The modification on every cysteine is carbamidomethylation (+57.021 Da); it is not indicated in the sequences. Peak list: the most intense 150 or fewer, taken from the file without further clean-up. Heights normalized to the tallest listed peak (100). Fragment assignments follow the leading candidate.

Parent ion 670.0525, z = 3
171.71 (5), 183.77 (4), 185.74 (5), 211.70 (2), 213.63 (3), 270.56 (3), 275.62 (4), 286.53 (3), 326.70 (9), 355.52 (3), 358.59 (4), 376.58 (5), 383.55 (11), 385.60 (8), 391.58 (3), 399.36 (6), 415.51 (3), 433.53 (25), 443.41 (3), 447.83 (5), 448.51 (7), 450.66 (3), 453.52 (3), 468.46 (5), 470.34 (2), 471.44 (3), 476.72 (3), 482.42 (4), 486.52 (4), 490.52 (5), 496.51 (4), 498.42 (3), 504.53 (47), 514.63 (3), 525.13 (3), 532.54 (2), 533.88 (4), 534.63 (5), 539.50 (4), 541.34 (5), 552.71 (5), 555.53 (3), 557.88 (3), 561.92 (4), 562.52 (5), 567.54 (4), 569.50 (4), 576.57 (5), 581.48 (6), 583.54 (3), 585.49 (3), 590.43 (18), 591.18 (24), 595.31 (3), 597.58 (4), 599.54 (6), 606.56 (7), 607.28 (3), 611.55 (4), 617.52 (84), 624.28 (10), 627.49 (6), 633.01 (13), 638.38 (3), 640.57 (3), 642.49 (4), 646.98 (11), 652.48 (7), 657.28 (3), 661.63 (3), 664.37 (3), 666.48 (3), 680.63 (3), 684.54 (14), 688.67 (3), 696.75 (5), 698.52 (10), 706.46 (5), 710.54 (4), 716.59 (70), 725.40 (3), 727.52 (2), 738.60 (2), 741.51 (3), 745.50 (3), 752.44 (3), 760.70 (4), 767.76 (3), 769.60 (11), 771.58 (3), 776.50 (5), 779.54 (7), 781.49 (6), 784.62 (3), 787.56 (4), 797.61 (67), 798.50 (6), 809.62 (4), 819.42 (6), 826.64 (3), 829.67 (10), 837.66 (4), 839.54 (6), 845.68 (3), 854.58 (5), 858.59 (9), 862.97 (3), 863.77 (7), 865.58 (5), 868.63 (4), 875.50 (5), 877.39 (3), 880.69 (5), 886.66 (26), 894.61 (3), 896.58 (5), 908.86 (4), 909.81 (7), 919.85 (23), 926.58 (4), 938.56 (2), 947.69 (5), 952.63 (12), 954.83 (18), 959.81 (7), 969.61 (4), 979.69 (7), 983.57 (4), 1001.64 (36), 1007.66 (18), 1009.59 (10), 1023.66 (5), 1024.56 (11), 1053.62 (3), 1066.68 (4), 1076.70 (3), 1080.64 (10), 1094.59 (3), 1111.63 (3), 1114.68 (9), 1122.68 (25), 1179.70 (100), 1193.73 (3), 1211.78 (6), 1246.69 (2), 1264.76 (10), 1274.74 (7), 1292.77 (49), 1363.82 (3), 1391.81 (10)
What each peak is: 433.53 (y5) | 504.53 (y6) | 617.52 (y7) | 716.59 (y8) | 829.67 (y9) | 886.66 (y10) | 1001.64 (y11) | 1114.68 (y12) | 1211.78 (y13) | 919.85 (y18(2+)) | 569.50 (b5) | 684.54 (b6) | 797.61 (b7) | 894.61 (b8) | 1007.66 (b9) | 1122.68 (b10) | 1179.70 (b11) | 590.43 (b11(2+)) | 1292.77 (b12) | 646.98 (b12(2+)) | 1391.81 (b13) | 698.52 (y8-H2O) | 858.59 (b17-H2O(2+)) | 769.60 (a7)
Call: VALERDLPLDGLVLAGTGAK, probability 0.99
Modifications: none; Molecular formula: C89H154N24O28; Calculated mass: 2007.1364 Da; Bond coverage: 12 of 19; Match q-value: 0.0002

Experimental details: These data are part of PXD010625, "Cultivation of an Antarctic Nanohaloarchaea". Sample conditions: run type: fraction series; organism: Candidatus Nanohaloarchaeum antarcticus with Halorubrum lacusprofundi (enrichment co-culture); material: cells (whole cell protein extract); extract: SDS-PAGE gel slice, in-gel trypsin digest; fraction: gel slice below 52 kDa. Digestion protease: trypsin. Instrument used: Orbitrap Fusion Lumos. Expect fragment mass errors of up to 0.5 m/z.